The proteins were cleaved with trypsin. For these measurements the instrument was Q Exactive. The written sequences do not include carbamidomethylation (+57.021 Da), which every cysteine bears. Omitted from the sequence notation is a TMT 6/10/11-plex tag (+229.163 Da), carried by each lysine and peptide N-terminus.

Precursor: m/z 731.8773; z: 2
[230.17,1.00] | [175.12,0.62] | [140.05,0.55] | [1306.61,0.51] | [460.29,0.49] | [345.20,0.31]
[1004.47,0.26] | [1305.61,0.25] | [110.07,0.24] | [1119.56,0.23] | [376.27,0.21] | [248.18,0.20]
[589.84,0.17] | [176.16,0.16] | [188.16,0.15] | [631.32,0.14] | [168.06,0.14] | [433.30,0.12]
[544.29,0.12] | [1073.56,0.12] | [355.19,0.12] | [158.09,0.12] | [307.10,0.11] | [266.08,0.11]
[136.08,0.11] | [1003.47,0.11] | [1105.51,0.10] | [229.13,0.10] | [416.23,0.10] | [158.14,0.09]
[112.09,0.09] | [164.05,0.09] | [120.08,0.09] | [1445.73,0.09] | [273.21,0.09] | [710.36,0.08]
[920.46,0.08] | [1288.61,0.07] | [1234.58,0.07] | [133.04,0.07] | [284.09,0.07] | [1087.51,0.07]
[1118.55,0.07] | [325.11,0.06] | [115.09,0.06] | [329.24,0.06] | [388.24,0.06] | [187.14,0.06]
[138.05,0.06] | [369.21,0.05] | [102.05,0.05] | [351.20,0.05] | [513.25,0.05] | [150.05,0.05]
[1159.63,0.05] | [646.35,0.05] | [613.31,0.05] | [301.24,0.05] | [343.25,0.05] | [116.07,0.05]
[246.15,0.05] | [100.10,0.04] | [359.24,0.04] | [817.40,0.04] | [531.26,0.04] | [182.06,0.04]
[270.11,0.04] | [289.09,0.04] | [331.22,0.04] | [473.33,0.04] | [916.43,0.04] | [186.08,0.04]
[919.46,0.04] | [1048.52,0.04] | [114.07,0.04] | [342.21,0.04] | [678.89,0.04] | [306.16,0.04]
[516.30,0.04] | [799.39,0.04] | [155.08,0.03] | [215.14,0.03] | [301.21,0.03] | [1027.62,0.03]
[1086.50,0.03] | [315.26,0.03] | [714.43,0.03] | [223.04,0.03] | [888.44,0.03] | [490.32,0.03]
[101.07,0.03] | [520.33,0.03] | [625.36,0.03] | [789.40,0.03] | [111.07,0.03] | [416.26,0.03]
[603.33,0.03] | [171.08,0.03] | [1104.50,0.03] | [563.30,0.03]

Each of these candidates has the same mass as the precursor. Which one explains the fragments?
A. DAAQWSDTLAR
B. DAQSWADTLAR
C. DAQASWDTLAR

Answer: B

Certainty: 99%
Assignments: {"101.07": "imm. Q", "112.09": "imm. R-NH3", "158.09": "y1-NH3", "175.12": "y1", "229.13": "y2-NH3", "230.17": "whole tag", "246.15": "y2", "342.21": "y3-NH3", "345.20": "b1", "359.24": "y3", "388.24": "a2", "416.23": "b2", "460.29": "y4", "516.30": "a3", "544.29": "b3", "603.33": "a4", "613.31": "b4-H2O", "631.32": "b4", "646.35": "y6", "789.40": "a5", "799.39": "b5-H2O", "817.40": "b5", "888.44": "b6", "919.46": "y8", "1003.47": "b7", "1086.50": "b8-H2O", "1104.50": "b8", "1118.55": "y10"}